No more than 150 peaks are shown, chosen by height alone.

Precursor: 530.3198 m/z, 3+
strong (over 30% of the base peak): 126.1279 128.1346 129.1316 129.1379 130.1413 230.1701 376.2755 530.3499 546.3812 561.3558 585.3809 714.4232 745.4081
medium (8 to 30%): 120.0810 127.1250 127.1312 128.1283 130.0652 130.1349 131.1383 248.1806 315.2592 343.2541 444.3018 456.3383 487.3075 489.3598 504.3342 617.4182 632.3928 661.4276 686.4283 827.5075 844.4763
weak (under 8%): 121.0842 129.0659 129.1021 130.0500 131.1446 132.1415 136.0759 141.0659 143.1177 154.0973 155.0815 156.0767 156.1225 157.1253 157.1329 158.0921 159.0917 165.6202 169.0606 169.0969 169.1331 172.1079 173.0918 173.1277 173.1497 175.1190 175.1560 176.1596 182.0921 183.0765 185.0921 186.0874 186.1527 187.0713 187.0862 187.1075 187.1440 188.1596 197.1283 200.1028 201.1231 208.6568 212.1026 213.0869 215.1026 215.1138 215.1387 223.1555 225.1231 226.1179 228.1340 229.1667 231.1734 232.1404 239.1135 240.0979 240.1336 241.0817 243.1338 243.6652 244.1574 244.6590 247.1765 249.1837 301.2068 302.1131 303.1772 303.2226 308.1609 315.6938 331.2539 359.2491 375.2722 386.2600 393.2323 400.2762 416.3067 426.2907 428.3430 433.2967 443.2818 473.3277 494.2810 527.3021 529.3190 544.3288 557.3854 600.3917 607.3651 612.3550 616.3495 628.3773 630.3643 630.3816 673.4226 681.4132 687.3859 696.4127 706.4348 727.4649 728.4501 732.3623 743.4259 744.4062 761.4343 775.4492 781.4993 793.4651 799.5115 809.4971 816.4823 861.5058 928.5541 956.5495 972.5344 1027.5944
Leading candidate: [TMT6plex]-LLEELEAGQK[TMT6plex] at M+1 - 99%
Modified residues: a TMT 6/10/11-plex tag on the N-terminus and a TMT 6/10/11-plex tag on K10; Observed mass: 1587.938 Da (M+1 peak)
Interpreted peaks:
376.28  y1
504.33  y2
561.36  y3
632.39  y4
761.43  y5
343.25  b1
456.34  b2
585.38  b3
714.42  b4
827.51  b5
956.55  b6
1027.59  b7
359.25  y1-NH3
487.31  y2-NH3
244.16  y2-NH3(2+)
544.33  y3-NH3
743.43  y5-H2O
744.41  y5-NH3
696.41  b4-H2O
809.50  b5-H2O
315.26  a1
428.34  a2
557.39  a3
686.43  a4
799.51  a5
928.55  a6
129.07  int(AG)
158.09  int(GQ-CO)
186.09  int(GQ)
215.14  int(LE-CO)
225.12  int(LE-H2O)
243.13  int(LE)
230.17  cleaved tag
126.13  reporter ion
127.13  reporter ion
127.13  reporter ion
128.13  reporter ion
128.13  reporter ion
129.13  reporter ion
129.14  reporter ion
130.13  reporter ion
130.14  reporter ion
131.14  reporter ion
131.14  reporter ion
132.14  reporter ion iso1
231.17  cleaved tag iso1
244.66  y2-NH3(2+) iso1
745.41  y5-NH3 iso1

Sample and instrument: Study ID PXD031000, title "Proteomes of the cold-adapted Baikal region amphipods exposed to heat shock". Experimental condition: organism: Eulimnogammarus cyaneus; material: whole body; mixed conditions: heat shock (24.6 °C, 24 h), control 6 °C before and after exposition, pooled reference. The protein sample was treated with trypsin for digestion. Mass spectrometer used: Q Exactive. Peaks come from MaxQuant's processed lists, in which most multiply charged fragments are given as 1+.